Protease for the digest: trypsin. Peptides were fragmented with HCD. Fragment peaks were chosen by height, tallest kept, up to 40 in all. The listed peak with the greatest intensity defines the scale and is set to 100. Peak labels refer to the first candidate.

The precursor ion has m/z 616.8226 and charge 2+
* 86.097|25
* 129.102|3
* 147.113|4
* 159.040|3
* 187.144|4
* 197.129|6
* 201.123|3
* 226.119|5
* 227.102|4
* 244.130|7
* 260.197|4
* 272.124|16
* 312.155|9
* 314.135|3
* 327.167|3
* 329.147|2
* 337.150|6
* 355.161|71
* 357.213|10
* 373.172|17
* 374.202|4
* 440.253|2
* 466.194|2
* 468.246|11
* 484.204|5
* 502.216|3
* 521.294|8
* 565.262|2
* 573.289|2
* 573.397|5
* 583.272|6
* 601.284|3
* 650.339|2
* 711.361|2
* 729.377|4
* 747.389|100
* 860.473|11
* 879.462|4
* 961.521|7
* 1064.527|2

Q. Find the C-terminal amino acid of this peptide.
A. K, lysine.

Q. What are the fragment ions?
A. 86.097 (imm. L/I); 129.102 (y1-H2O); 147.113 (y1); 159.040 (b1); 201.123 (int. TV); 227.102 (int. PE); 244.130 (a2); 272.124 (b2); 314.135 (int. PES); 355.161 (b3-H2O); 373.172 (b3); 374.202 (y7++); 468.246 (b4-H2O); 502.216 (int. PESST); 521.294 (y5); 601.284 (int. PESSTV); 650.339 (y6); 729.377 (y7-H2O); 747.389 (y7); 860.473 (y8); 961.521 (y9)

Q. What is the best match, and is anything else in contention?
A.
- [Carbamyl]-DLTIPESSTVK: 99%

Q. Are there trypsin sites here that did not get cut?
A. No missed cleavages.

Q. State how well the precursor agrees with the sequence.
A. Calc. m/z 616.8221, error +0.9 ppm.